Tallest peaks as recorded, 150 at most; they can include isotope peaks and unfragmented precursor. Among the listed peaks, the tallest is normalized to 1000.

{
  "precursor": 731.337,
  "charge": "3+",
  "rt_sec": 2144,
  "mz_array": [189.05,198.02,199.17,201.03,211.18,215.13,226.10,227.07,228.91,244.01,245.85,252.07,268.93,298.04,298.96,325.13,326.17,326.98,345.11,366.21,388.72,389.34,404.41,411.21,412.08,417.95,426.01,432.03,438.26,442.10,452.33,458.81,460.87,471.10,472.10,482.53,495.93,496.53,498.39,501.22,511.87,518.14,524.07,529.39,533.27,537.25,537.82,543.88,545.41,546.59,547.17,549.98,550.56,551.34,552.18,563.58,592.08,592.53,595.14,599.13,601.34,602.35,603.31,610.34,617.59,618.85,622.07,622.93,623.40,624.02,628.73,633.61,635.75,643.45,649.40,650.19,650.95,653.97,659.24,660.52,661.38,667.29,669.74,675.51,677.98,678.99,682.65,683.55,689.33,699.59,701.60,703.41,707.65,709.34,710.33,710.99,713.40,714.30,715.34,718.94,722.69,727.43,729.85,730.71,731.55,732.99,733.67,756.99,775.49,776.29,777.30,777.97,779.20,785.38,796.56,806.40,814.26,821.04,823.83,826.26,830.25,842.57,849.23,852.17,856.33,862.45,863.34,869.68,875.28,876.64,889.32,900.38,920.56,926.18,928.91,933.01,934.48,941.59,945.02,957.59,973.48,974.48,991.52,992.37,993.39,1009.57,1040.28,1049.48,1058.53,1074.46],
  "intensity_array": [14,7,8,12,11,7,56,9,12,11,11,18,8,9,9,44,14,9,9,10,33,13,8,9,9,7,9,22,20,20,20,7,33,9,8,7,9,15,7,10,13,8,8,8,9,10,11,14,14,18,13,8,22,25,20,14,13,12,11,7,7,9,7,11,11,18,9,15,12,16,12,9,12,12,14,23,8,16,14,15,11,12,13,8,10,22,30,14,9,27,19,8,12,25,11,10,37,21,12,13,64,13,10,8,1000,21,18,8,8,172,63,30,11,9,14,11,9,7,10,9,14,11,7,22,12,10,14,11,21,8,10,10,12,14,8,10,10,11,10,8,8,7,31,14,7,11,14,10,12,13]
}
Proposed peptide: NHLSPQEGGATPQVPSPC[Carbamidomethyl]C[Carbamidomethyl]R
Probability: 99%
Other contenders: none
PTMs: carbamidomethylation on C18 and carbamidomethylation on C19 | Chemical formula: C89H142N30O31S2 | Calculated monoisotopic mass: 2190.9899 Da | Explained intensity: 15% | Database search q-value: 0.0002 | From protein: Sentrin-specific protease 3 (Senp3, Q9EP97) | Residues: 160-179 | Taxon: Mus musculus | Measured neutral mass: 2190.989 Da
Ion assignments: 776.29 y6 | 777.30 y6 13C | 388.72 y6^2 | 460.87 b9^2 | 991.52 b10 | 709.34 b14^2 | 875.28 y7 | 438.26 y7^2 | 252.07 b2 | 546.59 b11^2 | 496.53 b10^2 | 863.34 b8 | 992.37 b10 13C | 806.40 b7

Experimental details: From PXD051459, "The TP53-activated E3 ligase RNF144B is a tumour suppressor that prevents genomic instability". Taxonomy: Mus musculus. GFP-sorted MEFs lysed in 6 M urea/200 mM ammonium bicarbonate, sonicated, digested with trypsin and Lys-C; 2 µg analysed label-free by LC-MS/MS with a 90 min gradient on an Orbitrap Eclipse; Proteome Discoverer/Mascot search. Conditions of this sample: material: oncogene-expressing (E1A, HRas G12V) mouse embryonic fibroblasts; genotype: Rnf144b knockdown (shRNA); medium: DMEM with 10% FBS. The protease used was trypsin. Acquired on Orbitrap Eclipse with HCD. Expect fragment mass errors of up to 0.5 m/z.